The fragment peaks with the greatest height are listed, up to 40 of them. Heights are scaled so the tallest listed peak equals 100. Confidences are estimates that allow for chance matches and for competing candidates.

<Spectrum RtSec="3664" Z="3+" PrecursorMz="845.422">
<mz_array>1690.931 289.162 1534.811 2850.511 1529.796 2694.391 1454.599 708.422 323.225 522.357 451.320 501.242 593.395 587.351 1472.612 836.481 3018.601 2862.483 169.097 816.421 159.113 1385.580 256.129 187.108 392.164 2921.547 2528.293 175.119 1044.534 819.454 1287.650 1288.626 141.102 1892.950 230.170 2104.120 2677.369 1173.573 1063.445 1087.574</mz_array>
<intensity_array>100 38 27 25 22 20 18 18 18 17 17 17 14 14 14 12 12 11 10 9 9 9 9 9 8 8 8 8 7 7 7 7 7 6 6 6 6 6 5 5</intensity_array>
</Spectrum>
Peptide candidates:
1. M(ox)PFPVNHGASSEDSLLQDAAK(tmtpro)	80%
2. MP(ox)FPVNHGASSEDSLLQDAAK(tmtpro)	10%
Taxon: Rattus norvegicus
Neutral mass: 2533.244 Da
Ions assigned for the leading candidate: 392.164 (b3), 451.320 (y1), 522.357 (y2), 593.395 (y3), 708.422 (y4), 819.454 (y5-NH3), 836.481 (y5), 1385.580 (b13), 1454.599 (b14-H2O), 1472.612 (b14)

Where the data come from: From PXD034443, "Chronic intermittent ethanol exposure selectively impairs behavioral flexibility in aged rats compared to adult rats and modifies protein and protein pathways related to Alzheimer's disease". The sample derives from Rattus norvegicus. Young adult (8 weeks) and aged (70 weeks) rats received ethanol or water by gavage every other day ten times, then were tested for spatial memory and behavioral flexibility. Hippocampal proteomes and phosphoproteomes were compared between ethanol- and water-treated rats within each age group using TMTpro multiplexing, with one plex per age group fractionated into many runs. Sample conditions: material: hippocampus; time: young adult (8 weeks old at start); tmt mix: ethanol gavage and water gavage rats; fraction: 12. Proteolysis: trypsin. The experiment used Q Exactive HF as its mass spectrometer.